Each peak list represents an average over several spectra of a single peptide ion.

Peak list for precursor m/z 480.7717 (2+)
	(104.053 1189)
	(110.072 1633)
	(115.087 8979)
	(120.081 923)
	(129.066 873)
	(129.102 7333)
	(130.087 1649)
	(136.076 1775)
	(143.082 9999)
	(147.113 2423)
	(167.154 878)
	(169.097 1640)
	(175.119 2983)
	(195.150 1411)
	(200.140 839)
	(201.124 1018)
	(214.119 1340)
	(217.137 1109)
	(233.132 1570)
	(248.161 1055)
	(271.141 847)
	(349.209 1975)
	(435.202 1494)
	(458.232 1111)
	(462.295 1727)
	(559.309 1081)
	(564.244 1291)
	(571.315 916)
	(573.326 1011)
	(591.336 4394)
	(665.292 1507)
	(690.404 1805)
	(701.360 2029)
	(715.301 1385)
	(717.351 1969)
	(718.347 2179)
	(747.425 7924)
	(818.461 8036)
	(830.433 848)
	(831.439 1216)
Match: AAAGVELTTK 0.99
Calculated mass: 959.5288 Da | Intensity explained: 64% | Residues whose order the peaks leave open: none
Fragment annotation: 115.087 a2; 129.066 int AG; 129.102 y1-H2O; 130.087 y1-NH3; 143.082 b2; 147.113 y1; 214.119 b3; 248.161 y2; 271.141 b4; 349.209 y3; 462.295 y4; 573.326 y5-H2O; 591.336 y5; 690.404 y6; 747.425 y7; 818.461 y8

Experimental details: The sample was obtained from Escherichia coli. Fragmented by HCD.